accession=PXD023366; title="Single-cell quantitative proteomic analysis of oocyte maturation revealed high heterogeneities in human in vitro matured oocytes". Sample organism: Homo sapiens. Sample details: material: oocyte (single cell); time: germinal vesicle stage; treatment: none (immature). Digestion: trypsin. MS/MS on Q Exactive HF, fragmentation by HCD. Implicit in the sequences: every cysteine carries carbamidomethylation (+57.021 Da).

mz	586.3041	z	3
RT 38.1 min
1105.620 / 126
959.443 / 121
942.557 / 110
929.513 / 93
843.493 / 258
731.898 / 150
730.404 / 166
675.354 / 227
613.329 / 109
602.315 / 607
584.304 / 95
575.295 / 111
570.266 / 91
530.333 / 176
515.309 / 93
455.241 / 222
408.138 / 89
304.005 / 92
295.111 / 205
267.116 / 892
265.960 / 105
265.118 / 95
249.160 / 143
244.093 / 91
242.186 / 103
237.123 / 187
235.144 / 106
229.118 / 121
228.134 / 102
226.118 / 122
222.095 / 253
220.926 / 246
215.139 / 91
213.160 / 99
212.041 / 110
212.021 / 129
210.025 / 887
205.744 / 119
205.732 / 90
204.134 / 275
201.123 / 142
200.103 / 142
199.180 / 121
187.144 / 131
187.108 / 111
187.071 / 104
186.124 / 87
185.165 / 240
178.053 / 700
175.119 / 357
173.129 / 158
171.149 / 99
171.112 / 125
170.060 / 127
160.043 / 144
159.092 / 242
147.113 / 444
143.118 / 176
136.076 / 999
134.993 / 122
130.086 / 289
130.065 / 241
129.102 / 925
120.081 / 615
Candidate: MYLN[+0.9840]EYVLKPATEGK
Assignment confidence: moderate, 80%
Not ruled out: MYLNEYVLKPATEGK via the M+1 peak - very low, 5%
Either deamidation, or the instrument picked a heavier isotope.
Organism: Homo sapiens; Observed mass: 1755.890 Da
Annotated peaks under the best match: 129.102 y1-H2O | 130.086 y1-NH3 | 136.076 imm(Y) | 147.113 y1 | 186.124 y2-H2O | 187.108 y2-NH3 | 204.134 y2 | 267.116 a2 | 295.111 b2 | 408.138 internal N[+0.9840]EY | 584.304 y6-H2O | 602.315 y6 | 675.354 y12²⁺ | 730.404 y7 | 731.898 y13²⁺ | 843.493 y8 | 942.557 y9 | 1105.620 y10